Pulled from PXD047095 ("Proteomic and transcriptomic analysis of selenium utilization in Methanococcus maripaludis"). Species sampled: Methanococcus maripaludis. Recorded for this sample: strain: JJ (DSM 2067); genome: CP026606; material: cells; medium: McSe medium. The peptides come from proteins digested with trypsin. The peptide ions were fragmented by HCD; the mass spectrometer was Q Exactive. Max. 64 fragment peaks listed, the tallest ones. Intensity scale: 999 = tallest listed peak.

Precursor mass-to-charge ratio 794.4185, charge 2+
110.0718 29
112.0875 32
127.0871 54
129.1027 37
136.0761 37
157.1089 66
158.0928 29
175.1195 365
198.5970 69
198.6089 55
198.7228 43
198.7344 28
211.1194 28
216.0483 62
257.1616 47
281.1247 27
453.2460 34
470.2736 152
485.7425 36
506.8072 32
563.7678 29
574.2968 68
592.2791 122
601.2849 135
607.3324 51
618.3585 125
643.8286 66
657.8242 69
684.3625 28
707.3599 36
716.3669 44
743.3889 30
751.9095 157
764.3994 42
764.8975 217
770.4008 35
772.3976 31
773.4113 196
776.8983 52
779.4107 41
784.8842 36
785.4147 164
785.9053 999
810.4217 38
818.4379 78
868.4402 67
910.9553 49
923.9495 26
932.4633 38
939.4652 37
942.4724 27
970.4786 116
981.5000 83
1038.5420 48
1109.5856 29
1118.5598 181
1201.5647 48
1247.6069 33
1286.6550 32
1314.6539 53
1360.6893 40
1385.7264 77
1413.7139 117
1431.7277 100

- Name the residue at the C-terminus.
  Arginine (R).

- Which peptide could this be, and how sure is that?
  RALEHYAESSGIVR
Conf.: very strong, 99%

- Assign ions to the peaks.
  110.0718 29 imm(H)
112.0875 32 imm(R-NH3)
127.0871 54 none
129.1027 37 none
136.0761 37 imm(Y)
157.1089 66 y1-H2O
158.0928 29 y1-NH3
175.1195 365 y1
198.5970 69 none
198.6089 55 none
198.7228 43 none
198.7344 28 none
211.1194 28 b2-NH3
216.0483 62 none
257.1616 47 y2-NH3
281.1247 27 none
453.2460 34 b4-NH3
470.2736 152 b4
485.7425 36 b8^2+
506.8072 32 none
563.7678 29 b10-H2O^2+
574.2968 68 none
592.2791 122 b11-H2O^2+
601.2849 135 b11^2+
607.3324 51 b5
618.3585 125 y6
643.8286 66 none
657.8242 69 b12^2+
684.3625 28 none
707.3599 36 b13^2+
716.3669 44 y13^2+
743.3889 30 none
751.9095 157 none
764.3994 42 none
764.8975 217 none
770.4008 35 b6
772.3976 31 none
773.4113 196 none
776.8983 52 none
779.4107 41 none
784.8842 36 none
785.4147 164 p-H2O^2+
785.9053 999 p-NH3^2+
810.4217 38 none
818.4379 78 y8
868.4402 67 none
910.9553 49 none
923.9495 26 none
932.4633 38 none
939.4652 37 none
942.4724 27 none
970.4786 116 b8
981.5000 83 y9
1038.5420 48 none
1109.5856 29 none
1118.5598 181 y10
1201.5647 48 b11
1247.6069 33 y11
1286.6550 32 a12
1314.6539 53 b12
1360.6893 40 y12
1385.7264 77 a13
1413.7139 117 b13
1431.7277 100 y13

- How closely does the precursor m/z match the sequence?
  The theoretical value, m/z 794.4155, yields a relative error of +3.7 ppm.

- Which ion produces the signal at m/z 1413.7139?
  That peak, m/z 1413.7139, is b13: the first 13 residues (RALEHYAESSGIV), charge 1+.

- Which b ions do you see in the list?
  b4, b5, b6, b8, b11, b12 and b13.